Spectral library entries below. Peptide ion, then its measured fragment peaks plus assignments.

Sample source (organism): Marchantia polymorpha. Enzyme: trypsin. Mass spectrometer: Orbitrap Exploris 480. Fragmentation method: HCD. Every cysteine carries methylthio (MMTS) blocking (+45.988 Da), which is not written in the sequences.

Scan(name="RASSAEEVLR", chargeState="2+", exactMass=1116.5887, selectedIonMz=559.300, peak_mz=[129.102, 130.086, 140.082, 141.102, 147.113, 156.113, 157.108, 157.133, 158.092, 169.097, 175.119, 183.124, 185.128, 187.144, 211.118, 215.138, 218.150, 229.118, 248.160, 271.176, 288.203, 319.197, 331.233, 342.202, 366.169, 370.244, 387.271, 390.233, 473.246, 505.260, 516.313, 529.777, 541.783, 542.261, 544.297, 550.295, 550.788, 574.295, 585.263, 602.288, 634.303, 645.353, 646.313, 703.335, 705.341, 714.304, 716.391, 731.330, 775.357, 802.406, 803.421, 813.375, 819.383, 830.399, 890.455, 904.398, 915.490, 917.383, 926.466, 934.410, 943.483, 961.492, 971.481, 1058.550], i=[8, 3, 3, 4, 7, 6, 10, 35, 10, 4, 64, 8, 8, 15, 6, 4, 6, 8, 4, 13, 4, 4, 6, 6, 3, 3, 15, 5, 4, 6, 11, 6, 4, 5, 4, 15, 100, 4, 4, 16, 5, 3, 4, 9, 8, 9, 5, 48, 3, 10, 8, 5, 7, 32, 21, 11, 18, 3, 3, 25, 22, 30, 4, 15], annotation=["", "", "", "", "", "", "y1-H2O", "", "y1-NH3", "", "y1", "", "", "", "b2-NH3", "", "", "internal EV", "", "y2-NH3", "y2", "", "", "internal EVL", "b7^2", "y3-NH3", "y3", "", "b5", "", "y4", "", "", "", "", "parent-H2O^2", "parent-NH3^2", "a6", "b6-NH3", "b6", "", "y5", "", "a7", "", "b7-NH3", "y6", "b7", "", "a8", "y7", "b8-NH3", "", "b8", "y8", "", "a9", "", "", "", "b9", "y9", "", ""])
Reliability: 99%

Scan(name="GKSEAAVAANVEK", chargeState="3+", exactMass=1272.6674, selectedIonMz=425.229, peak_mz=[129.102, 130.086, 141.102, 143.081, 143.118, 147.113, 155.118, 169.097, 171.113, 175.119, 186.087, 186.123, 214.118, 217.082, 228.134, 229.118, 237.121, 239.150, 240.135, 242.150, 257.124, 257.160, 258.144, 258.642, 270.108, 276.155, 285.156, 288.118, 302.172, 311.172, 328.197, 341.146, 343.162, 356.192, 359.156, 375.223, 384.188, 386.168, 402.197, 438.198, 440.213, 445.241, 455.224, 468.207, 472.239, 473.235, 485.235, 487.254, 489.266, 497.235, 508.252, 509.236, 515.243, 516.278, 526.261, 543.276, 544.272, 560.303, 602.330, 603.335, 631.340, 643.340, 690.366, 730.409], i=[42, 8, 5, 16, 15, 19, 7, 5, 10, 6, 20, 31, 11, 12, 4, 5, 4, 4, 11, 4, 36, 13, 25, 5, 5, 31, 9, 25, 4, 5, 25, 6, 5, 20, 20, 21, 4, 4, 8, 4, 5, 4, 11, 4, 11, 25, 7, 4, 32, 6, 7, 5, 8, 8, 25, 4, 71, 57, 4, 5, 100, 22, 4, 16], annotation=["y1-H2O", "y1-NH3", "", "internal AA", "internal AV-CO", "y1", "", "b2-NH3", "internal AV", "", "internal AN", "b2", "internal NV", "internal SE", "", "internal VE", "b5^2", "", "", "internal AAV", "internal AAN", "", "y2-H2O", "", "internal SEA-H2O", "y2", "internal ANV", "internal SEA", "", "", "", "", "internal NVE", "internal VAAN", "internal SEAA", "y3", "b4-H2O", "", "b4", "", "", "a5", "b5-H2O", "", "y4-NH3", "b5", "", "", "y4", "", "", "", "", "a6", "b6-H2O", "y5-NH3", "b6", "y5", "", "", "y6", "b7", "", "y7"])
Reliability: 99%

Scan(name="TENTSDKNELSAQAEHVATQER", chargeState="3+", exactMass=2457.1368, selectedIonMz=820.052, peak_mz=[129.102, 140.070, 175.118, 185.092, 188.102, 200.103, 203.102, 216.097, 231.097, 237.134, 244.092, 287.135, 327.128, 345.139, 420.719, 428.177, 432.219, 446.187, 510.216, 520.758, 533.266, 575.782, 576.276, 584.788, 604.303, 610.274, 620.305, 648.245, 663.822, 703.372, 705.333, 705.673, 720.364, 737.350, 743.354, 745.339, 784.885, 786.370, 786.703, 808.375, 814.049, 814.380, 840.430, 841.907, 864.393, 878.390, 890.382, 905.954, 963.465, 969.472, 998.476, 1006.982, 1019.425, 1040.508, 1057.506, 1114.528, 1132.511, 1151.547, 1168.568, 1239.604, 1290.577, 1326.636, 1439.725, 1618.712], i=[17, 7, 26, 7, 6, 8, 46, 15, 51, 6, 7, 6, 6, 16, 44, 7, 9, 11, 6, 11, 23, 7, 9, 8, 100, 6, 11, 7, 18, 76, 7, 11, 12, 9, 25, 6, 8, 6, 11, 7, 16, 35, 71, 21, 6, 16, 6, 23, 20, 47, 8, 27, 14, 52, 13, 16, 11, 8, 20, 18, 10, 30, 8, 12], annotation=["", "", "y1", "", "internal NT-CO", "internal AQ", "a2", "internal NT", "b2", "internal HV", "internal EN", "y2-NH3", "b3-H2O", "b3", "y7^2", "b4-H2O", "y3", "b4", "b9^2", "y9^2", "y4", "y10-H2O^2", "y10-NH3^2", "y10^2", "y5", "b11^2", "y11^2", "b6", "y12^2", "y6", "", "", "y13^2", "", "y20^3", "b14^2", "y14^2", "y21^3", "y21^3 isotope", "", "parent-H2O^3", "parent-NH3^3", "y7", "y15^2", "", "b16^2", "b8", "y16^2", "y17^2", "y8", "y18-NH3^2", "y18^2", "b9", "y9", "y19^2", "y20^2", "b10", "y10-NH3", "y10", "y11", "b12", "y12", "y13", "b15"])
Reliability: 99%

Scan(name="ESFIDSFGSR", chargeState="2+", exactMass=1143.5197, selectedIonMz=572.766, peak_mz=[120.081, 126.055, 129.055, 129.102, 130.086, 131.070, 136.075, 145.097, 147.113, 149.081, 154.097, 155.081, 155.117, 158.093, 169.097, 171.076, 175.119, 181.061, 183.076, 183.149, 189.086, 197.129, 199.071, 200.139, 201.123, 203.102, 204.134, 207.112, 211.144, 215.138, 217.081, 229.117, 233.165, 235.107, 249.123, 258.144, 297.119, 302.145, 316.113, 319.172, 328.129, 346.138, 364.149, 376.186, 382.208, 410.239, 431.230, 449.215, 466.242, 514.235, 550.751, 553.271, 563.318, 565.298, 604.340, 650.290, 668.298, 717.425, 781.383, 803.414, 813.461, 928.449, 944.548, 1015.477], i=[100, 7, 5, 10, 7, 14, 12, 4, 5, 10, 3, 5, 2, 6, 3, 9, 17, 4, 2, 3, 9, 3, 13, 3, 6, 2, 3, 6, 2, 5, 8, 5, 16, 3, 3, 3, 3, 7, 3, 8, 4, 10, 4, 3, 3, 3, 4, 3, 10, 5, 3, 48, 4, 3, 8, 10, 85, 6, 35, 3, 3, 16, 4, 5], annotation=["Imm-F", "", "", "", "", "", "", "", "", "", "", "", "", "y1-NH3", "", "", "y1", "", "", "", "a2", "", "b2-H2O", "", "internal ID-CO", "", "", "internal SF-CO", "", "", "b2", "internal ID", "", "internal SF", "", "", "", "y3-NH3", "", "y3", "", "b3-H2O", "b3", "internal FID", "", "", "", "y4-NH3", "y4", "", "", "y5", "", "", "", "y6-H2O", "y6", "", "y7", "", "", "y8", "", "y9"])
Reliability: 99%

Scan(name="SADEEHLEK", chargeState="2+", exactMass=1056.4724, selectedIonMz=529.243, peak_mz=[129.102, 130.086, 131.081, 141.066, 147.112, 159.076, 187.071, 217.081, 226.154, 244.165, 245.076, 251.149, 258.144, 267.108, 274.103, 276.155, 368.203, 378.141, 380.193, 383.690, 389.238, 392.695, 396.152, 401.212, 447.780, 450.208, 483.182, 485.726, 490.946, 496.618, 496.953, 502.956, 509.235, 511.177, 521.286, 526.297, 560.827, 561.328, 582.214, 591.311, 596.269, 608.849, 617.854, 622.845, 624.261, 631.852, 637.331, 638.276, 641.249, 651.236, 655.339, 657.836, 669.247, 671.834, 753.303, 766.368, 782.330, 784.381, 824.341, 877.491, 881.396, 899.408, 911.375, 970.446], i=[13, 11, 100, 3, 17, 39, 4, 4, 3, 12, 5, 6, 5, 5, 9, 6, 8, 2, 7, 4, 9, 3, 4, 5, 4, 8, 3, 7, 2, 7, 4, 3, 5, 18, 2, 14, 2, 2, 3, 2, 5, 13, 3, 14, 14, 5, 4, 3, 3, 2, 12, 3, 6, 4, 13, 4, 3, 12, 2, 3, 4, 43, 3, 6], annotation=["y1-H2O", "y1-NH3", "a2", "b2-H2O", "y1", "b2", "internal AD", "internal DE-CO", "", "", "internal DE", "internal HL", "y2-H2O", "internal EH", "b3", "y2", "", "internal EEH-H2O", "internal EHL", "y6-H2O^2", "y3", "y6^2", "internal EEH", "", "", "y7^2", "", "y8^2", "", "", "", "", "internal EEHL", "internal DEEH", "", "y4", "", "", "", "", "", "", "", "", "", "", "y5-H2O", "", "a6", "b6-H2O", "y5", "", "b6", "", "", "y6-H2O", "b7", "y6", "", "", "y7-H2O", "y7", "b8", "y8"])
Reliability: 99%